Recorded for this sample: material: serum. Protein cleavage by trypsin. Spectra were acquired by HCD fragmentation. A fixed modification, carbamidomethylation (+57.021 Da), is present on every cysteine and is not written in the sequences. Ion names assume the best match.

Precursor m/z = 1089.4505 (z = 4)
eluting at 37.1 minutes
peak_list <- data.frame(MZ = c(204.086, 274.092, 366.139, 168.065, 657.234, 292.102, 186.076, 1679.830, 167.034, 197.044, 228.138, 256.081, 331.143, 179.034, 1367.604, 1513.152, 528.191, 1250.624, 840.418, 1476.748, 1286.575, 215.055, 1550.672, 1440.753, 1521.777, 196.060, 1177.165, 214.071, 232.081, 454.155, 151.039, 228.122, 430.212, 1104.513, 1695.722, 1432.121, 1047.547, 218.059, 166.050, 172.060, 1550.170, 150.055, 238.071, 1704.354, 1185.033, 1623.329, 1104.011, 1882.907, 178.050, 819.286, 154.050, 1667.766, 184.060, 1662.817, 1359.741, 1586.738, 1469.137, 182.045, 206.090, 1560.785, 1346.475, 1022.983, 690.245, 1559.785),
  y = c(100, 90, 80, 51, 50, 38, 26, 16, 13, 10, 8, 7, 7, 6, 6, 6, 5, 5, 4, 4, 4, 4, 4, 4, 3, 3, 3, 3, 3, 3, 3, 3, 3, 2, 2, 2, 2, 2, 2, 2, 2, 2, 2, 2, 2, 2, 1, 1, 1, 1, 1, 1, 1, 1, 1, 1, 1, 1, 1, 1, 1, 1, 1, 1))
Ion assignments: 1047.547 -> y9; 218.059 -> b2 +CG; 331.143 -> b3 +L; 430.212 -> b4 +V; 168.065 -> ox HexNAc-2H2O; 186.076 -> ox HexNAc-H2O; 204.086 -> ox HexNAc; 274.092 -> ox NeuAc-H2O; 292.102 -> ox NeuAc; 366.139 -> ox HexHexNAc; 528.191 -> ox Hex2HexNAc; 657.234 -> ox HexHexNAcNeuAc; 840.418 -> Y1 2+; 1022.983 -> Y3 2+; 1104.011 -> Y4 2+; 1185.033 -> Y5 2+; 1476.748 -> Y0; 1679.830 -> Y1; 1882.907 -> Y2; 1104.513 -> Y4 2+ isotope
Proposed sequence: CGLVPVLAENYNK plus an N-glycan near 2878 Da; its composition is open
Probability: 90%
Other possibilities: none
Precursor neutral mass: 4353.773 Da